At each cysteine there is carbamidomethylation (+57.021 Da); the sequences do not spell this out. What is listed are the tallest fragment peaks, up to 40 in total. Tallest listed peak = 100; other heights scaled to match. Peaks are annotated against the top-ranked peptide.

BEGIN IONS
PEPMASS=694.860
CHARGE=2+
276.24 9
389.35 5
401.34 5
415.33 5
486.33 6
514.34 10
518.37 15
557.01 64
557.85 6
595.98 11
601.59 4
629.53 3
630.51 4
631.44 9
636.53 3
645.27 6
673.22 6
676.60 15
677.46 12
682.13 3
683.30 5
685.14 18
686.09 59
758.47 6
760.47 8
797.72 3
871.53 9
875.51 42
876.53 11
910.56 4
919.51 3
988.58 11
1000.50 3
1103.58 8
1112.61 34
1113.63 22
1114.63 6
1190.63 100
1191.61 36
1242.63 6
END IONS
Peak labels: 276.24 -> y2 +EK | 389.35 -> y3 +L | 518.37 -> y4 +E | 631.44 -> y5 +I | 760.47 -> y6 +E | 875.51 -> y7 +D | 988.58 -> y8 +I | 1103.58 -> y9 +D | 1190.63 -> y10 +S | 595.98 -> y10^2+ | 401.34 -> b4 | 514.34 -> b5 +I | 629.53 -> b6 +D | 758.47 -> b7 +E | 871.53 -> b8 +I | 1000.50 -> b9 +E | 1242.63 -> b11 +LE | 636.53 -> y11-18^2+ | 486.33 -> a5 | 686.09 -> parent-18^2+ | 876.53 -> y7 13C | 1191.61 -> y10 13C
Plausible peptides: {"VVSDIDEIELEK": 0.99}
Formula: C60H101N13O24
Backbone bonds with an ion: 10 of 11
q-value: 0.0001

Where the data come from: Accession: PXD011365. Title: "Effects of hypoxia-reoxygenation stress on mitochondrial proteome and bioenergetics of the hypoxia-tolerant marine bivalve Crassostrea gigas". This sample is of Magallana gigas origin. Sample details: material: gill mitochondria; extract: phosphoprotein-enriched mitochondrial proteins. The protease here was trypsin. Expect fragment mass errors of up to 0.5 m/z.